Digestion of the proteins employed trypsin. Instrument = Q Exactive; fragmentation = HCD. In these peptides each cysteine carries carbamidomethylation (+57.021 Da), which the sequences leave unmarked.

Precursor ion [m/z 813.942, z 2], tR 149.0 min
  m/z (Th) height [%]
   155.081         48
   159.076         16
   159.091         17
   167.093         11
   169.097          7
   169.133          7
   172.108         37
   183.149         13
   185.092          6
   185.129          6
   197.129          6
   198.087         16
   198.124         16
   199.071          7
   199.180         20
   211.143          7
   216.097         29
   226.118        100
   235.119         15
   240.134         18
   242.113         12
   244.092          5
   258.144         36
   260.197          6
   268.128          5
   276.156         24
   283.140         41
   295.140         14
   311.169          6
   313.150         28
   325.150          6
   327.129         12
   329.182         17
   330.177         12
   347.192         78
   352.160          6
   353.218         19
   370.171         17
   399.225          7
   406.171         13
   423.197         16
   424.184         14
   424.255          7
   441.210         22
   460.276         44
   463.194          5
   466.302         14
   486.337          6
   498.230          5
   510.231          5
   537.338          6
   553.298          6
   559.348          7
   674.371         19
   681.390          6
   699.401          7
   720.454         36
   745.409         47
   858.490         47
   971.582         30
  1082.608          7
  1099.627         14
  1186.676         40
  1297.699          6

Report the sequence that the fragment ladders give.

The uncharged mass of the precursor at m/z 813.942 (2+) is 1625.869 Da.

y series, C-terminal end first, starting from the mass of water plus a proton (19.018):
y2 276.156: +257.138 = possibly E + K, or R + T
y3 347.192: +71.036 = A
y4 460.276: +113.084 = L/I
y5 559.348: +99.072 = V
y6 674.371: +115.023 = a gap consistent with D
y7 745.409: +71.038 = A
y8 858.490: +113.081 = L/I
y9 971.582: +113.092 = L/I
y10 1099.627: +128.045 = Q
y11 1186.676: +87.049 = S
From: last y ion; to: whole peptide (MH+); difference: 440.20 = an unassigned stretch

Series: b; read from: N-terminus; start: a proton (1.007):
b2 159.076: +158.069 = possibly A + S, or G + T
b3 216.097: +57.021 = G
b4 313.150: +97.053 = P
b5 441.210: +128.060 = Q

From these steps alone: [gap 158.069]GPQSQLLA[gap 115.023]VLA[gap 257.138]. L = Leu or Ile.

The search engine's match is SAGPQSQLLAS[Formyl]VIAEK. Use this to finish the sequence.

The gap of 158.069 is SA, calculated 158.069.
The gap of 115.023 is S[Formyl], calculated 115.027.
The gap of 257.138 is EK, calculated 257.138.
The peptide's calculated mass is 1625.862 Da.

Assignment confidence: fairly high
Explained peaks:
* 276.156 = y2
* 347.192 = y3
* 460.276 = y4
* 559.348 = y5
* 674.371 = y6
* 745.409 = y7
* 858.490 = y8
* 971.582 = y9
* 1099.627 = y10
* 1186.676 = y11
* 159.076 = b2
* 216.097 = b3
* 313.150 = b4
* 441.210 = b5
* 258.144 = y2-H2O
* 329.182 = y3-H2O
* 1082.608 = y10-NH3
* 1297.699 = y12-NH3
* 198.087 = b3-H2O
* 295.140 = b4-H2O
* 423.197 = b5-H2O
* 424.184 = b5-NH3
* 510.231 = b6-H2O
* 155.081 = int. GP
* 185.129 = int. LA
* 198.124 = int. PQ-CO
* 226.118 = int. PQ
* 283.140 = int. GPQ
* 370.171 = int. GPQS
* 399.225 = int. LAS[Formyl]V